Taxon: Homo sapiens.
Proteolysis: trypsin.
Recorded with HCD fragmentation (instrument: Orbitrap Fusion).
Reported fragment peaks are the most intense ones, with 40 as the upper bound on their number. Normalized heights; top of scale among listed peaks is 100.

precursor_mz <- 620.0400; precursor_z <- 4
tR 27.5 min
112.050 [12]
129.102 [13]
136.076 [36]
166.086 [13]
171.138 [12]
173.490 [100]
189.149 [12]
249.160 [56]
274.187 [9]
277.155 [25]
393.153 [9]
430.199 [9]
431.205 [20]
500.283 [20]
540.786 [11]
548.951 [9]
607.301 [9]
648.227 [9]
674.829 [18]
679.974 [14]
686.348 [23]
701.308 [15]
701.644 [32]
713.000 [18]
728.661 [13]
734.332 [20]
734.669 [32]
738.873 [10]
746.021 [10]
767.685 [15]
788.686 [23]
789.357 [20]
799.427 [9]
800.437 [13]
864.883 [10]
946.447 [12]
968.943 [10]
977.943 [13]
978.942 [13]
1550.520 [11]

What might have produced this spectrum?
1) LYVM[Oxidation]EM[Oxidation]SDKPGEHELGEPEVR (confidence 0.99)

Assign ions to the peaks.
274.187 y2, 500.283 y4, 686.348 y6, 799.427 y7, 674.829 y12 2+, 738.873 y13 2+, 977.943 y17 2+, 701.308 y18 3+, 734.332 y19 3+, 788.686 y20 3+, 277.155 b2, 968.943 y17-H2O 2+, 249.160 a2, 136.076 Y immonium, 701.644 y18 3+ 13C, 734.669 y19 3+ 13C